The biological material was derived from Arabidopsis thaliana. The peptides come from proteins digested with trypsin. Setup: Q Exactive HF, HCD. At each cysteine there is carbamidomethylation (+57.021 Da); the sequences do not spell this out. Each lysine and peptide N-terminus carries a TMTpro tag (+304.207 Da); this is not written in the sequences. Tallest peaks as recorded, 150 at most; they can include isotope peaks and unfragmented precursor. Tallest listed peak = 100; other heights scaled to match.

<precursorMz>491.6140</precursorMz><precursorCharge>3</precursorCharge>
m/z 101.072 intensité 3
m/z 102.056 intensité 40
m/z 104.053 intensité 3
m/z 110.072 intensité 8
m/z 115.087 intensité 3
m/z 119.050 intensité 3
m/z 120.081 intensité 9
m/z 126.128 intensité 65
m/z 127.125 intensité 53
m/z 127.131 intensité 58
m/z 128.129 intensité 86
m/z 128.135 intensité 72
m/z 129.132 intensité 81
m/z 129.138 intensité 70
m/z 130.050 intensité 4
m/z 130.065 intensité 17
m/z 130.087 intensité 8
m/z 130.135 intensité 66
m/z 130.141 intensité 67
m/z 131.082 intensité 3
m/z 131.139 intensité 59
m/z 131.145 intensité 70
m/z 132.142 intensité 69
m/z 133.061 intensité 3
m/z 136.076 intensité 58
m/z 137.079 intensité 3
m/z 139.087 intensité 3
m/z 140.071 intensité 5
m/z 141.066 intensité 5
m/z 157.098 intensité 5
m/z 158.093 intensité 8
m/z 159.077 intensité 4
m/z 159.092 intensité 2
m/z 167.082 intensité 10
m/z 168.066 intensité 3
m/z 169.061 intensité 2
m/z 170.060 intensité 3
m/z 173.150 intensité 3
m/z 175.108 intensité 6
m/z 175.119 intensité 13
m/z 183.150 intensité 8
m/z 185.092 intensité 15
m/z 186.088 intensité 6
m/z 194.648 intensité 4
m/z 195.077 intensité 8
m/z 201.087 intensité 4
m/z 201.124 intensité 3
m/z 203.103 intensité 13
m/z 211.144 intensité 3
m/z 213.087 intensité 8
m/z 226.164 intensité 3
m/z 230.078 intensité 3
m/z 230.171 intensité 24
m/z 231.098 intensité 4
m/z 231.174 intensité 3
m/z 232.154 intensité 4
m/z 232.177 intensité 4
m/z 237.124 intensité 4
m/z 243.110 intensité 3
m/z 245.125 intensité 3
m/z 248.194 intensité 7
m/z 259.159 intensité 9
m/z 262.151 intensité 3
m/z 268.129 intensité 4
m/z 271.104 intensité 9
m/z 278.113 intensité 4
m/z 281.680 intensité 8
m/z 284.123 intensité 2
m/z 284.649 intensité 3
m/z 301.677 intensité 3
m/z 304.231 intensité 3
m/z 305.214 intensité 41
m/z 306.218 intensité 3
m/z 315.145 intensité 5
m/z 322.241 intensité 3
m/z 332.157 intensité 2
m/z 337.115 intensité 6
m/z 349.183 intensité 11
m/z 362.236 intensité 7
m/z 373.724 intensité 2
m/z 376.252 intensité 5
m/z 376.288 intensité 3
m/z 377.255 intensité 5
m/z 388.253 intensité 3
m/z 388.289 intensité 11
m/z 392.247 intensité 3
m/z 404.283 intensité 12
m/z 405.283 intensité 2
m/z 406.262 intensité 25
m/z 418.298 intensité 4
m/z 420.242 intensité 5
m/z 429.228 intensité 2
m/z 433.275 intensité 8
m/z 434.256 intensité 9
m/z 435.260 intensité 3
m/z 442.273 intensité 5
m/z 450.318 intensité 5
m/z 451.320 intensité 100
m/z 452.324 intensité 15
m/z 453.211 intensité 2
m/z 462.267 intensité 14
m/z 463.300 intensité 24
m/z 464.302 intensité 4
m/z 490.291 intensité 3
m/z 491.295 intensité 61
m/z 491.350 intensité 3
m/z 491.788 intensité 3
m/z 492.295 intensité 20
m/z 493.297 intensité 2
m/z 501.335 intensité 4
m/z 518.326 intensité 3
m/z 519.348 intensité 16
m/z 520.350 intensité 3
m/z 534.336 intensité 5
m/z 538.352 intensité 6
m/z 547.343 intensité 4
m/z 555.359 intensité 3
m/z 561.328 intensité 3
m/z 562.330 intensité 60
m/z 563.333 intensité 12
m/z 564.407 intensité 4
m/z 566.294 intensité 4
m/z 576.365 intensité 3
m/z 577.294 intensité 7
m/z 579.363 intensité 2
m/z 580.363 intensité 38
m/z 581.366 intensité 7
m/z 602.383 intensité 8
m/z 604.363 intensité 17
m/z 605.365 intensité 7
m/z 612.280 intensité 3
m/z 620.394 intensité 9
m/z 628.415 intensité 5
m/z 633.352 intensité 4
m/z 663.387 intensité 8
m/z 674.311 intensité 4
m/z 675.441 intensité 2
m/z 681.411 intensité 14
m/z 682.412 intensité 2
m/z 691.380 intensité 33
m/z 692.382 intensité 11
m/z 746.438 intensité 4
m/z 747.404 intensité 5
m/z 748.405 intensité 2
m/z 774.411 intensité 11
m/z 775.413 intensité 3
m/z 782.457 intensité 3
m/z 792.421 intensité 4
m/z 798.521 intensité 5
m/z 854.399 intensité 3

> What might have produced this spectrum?
WAETTEK
Certainty: 0.90
Alternatives: nothing close

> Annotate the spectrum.
m/z 102.06: imm E
m/z 126.13: reporter
m/z 127.13: reporter
m/z 127.13: reporter
m/z 128.13: reporter
m/z 128.14: reporter
m/z 129.13: reporter
m/z 129.14: reporter
m/z 130.14: reporter
m/z 130.14: reporter
m/z 131.14: reporter
m/z 131.15: reporter
m/z 132.14: reporter
m/z 159.09: imm W
m/z 226.16: y1²⁺
m/z 281.68: y2-H2O²⁺
m/z 305.21: whole tag
m/z 306.22: whole tag isotope
m/z 451.32: y1
m/z 452.32: y1 isotope
m/z 463.30: a1
m/z 464.30: a1 isotope
m/z 534.34: a2
m/z 562.33: b2
m/z 563.33: b2 isotope
m/z 580.36: y2
m/z 581.37: y2 isotope
m/z 681.41: y3
m/z 682.41: y3 isotope
m/z 691.38: b3
m/z 692.38: b3 isotope
m/z 774.41: b4-H2O
m/z 775.41: b4-H2O isotope
m/z 782.46: y4
m/z 792.42: b4
Probable co-eluting peptide: TITYNDLSSR [z=3] - y1 175.12, y2 262.15, y3 349.18, y4 462.27, b2 519.35, y5 577.29, b3 620.39, y7 854.40